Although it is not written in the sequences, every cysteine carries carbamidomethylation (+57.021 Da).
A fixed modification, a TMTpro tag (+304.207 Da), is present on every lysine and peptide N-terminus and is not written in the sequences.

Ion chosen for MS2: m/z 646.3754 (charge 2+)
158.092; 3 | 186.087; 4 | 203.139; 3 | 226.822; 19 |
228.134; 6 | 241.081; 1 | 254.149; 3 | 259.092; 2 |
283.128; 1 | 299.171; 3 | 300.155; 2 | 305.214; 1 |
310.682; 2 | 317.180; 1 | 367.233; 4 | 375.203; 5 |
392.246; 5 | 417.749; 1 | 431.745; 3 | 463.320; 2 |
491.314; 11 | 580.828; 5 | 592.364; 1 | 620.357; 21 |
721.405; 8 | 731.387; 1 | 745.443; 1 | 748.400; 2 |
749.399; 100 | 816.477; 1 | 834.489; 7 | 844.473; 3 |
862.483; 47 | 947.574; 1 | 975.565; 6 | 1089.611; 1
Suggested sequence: SVEEILNAL
Confidence in the match: 99%
Backbone bonds with an ion: 7 of 8
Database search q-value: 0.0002
Order not fixed by the main ion series: A8-L9
Marked peaks: 158.092 = internal-NA-CO, 186.087 = internal-NA, 203.139 = y2, 228.134 = internal-LN, 241.081 = internal-EE-H2O, 259.092 = internal-EE, 299.171 = y3-H2O, 300.155 = y3-NH3, 305.214 = tag ion, 317.180 = y3, 392.246 = b1, 463.320 = a2, 491.314 = b2, 592.364 = a3, 620.357 = b3, 721.405 = a4, 731.387 = b4-H2O, 749.399 = b4, 834.489 = a5, 844.473 = b5-H2O, 862.483 = b5, 947.574 = a6, 975.565 = b6, 1089.611 = b7

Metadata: The proteins underwent trypsin digestion. Instrument used: Orbitrap Fusion Lumos.